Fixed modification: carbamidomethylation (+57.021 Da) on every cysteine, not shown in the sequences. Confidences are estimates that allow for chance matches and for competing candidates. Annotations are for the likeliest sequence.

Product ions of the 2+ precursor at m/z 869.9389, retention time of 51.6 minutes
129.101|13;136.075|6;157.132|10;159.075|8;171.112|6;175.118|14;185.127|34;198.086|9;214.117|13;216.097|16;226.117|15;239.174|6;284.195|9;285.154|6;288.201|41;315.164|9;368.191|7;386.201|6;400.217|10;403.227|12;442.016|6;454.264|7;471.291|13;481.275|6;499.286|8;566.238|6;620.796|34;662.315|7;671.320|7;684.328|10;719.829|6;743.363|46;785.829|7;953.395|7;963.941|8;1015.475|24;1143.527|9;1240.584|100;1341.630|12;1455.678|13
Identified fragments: [(175.118, "y1+"), (288.201, "y2+"), (403.227, "y3+"), (743.363, "y6+"), (1015.475, "y9+"), (1143.527, "y10+"), (1240.584, "y11+"), (620.796, "y11++"), (1341.630, "y12+"), (671.320, "y12++"), (1455.678, "y13+"), (185.127, "b2+"), (284.195, "b3+"), (499.286, "b5+"), (386.201, "y3-NH3+"), (662.315, "y12-H2O++"), (719.829, "y13-NH3++"), (481.275, "b5-H2O+"), (157.132, "a2+"), (471.291, "a5+"), (171.112, "AV internal"), (198.086, "NT-H2O internal"), (214.117, "VN internal"), (216.097, "NT internal"), (226.117, "PQ internal"), (285.154, "AVN internal"), (315.164, "VNT internal")]
First choice: IAVNTPQGSQPQDDLR (near certain)
Explained intensity: 83% | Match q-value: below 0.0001 | From protein: 5'-3' exonuclease PLD3 (PLD3, A0A671V894) | Location: 191-206

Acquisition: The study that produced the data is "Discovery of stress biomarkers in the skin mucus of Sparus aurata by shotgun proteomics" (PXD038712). Source species: Sparus aurata. Experimental condition: material: skin mucus; treatment: hypoxia. The protease used was trypsin. Tandem mass spectra were obtained on Q Exactive.